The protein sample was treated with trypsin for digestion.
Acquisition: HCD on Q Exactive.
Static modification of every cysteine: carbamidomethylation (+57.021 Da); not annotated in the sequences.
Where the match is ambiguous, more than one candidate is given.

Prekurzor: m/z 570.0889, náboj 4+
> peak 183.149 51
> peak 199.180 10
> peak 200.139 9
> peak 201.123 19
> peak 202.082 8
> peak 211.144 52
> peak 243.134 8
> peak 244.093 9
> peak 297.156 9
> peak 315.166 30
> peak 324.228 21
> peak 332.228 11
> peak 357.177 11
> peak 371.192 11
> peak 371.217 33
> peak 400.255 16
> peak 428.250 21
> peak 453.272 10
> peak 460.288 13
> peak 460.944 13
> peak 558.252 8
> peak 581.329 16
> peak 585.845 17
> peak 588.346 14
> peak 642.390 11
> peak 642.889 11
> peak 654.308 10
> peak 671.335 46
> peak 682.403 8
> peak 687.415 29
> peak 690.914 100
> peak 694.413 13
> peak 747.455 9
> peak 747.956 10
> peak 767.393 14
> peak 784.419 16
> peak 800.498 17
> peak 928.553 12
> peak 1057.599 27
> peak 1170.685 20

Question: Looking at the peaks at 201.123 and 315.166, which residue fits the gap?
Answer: The match is asparagine (N): gap 114.043, residue mass 114.043.

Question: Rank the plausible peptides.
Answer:
1. ISNIQDILPLLEQIVQQGKK (confidence 99%)

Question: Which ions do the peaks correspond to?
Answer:
int(LP-CO) 183.149
b2 201.123
int(SN) 202.082
int(LP) 211.144
int(LE) 243.134
int(QD) 244.093
b3-H2O 297.156
b3 315.166
int(ILP) 324.228
y3 332.228
int(IQD) 357.177
int(LEQ) 371.192
a4 400.255
b4 428.250
int(PLLE) 453.272
y4 460.288
y12^3 460.944
int(PLLEQ) 581.329
y10^2 585.845
y5 588.346
y11^2 642.390
y11^2 M+1 642.889
b6-NH3 654.308
b6 671.335
y12-NH3^2 682.403
y6 687.415
y12^2 690.914
int(PLLEQI) 694.413
y13^2 747.455
y13^2 M+1 747.956
b7-NH3 767.393
b7 784.419
y7 800.498
y8 928.553
y9 1057.599
y10 1170.685

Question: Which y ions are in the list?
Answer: y3, y4, y5, y6, y7, y8, y9, y10, y11, y12 and y13.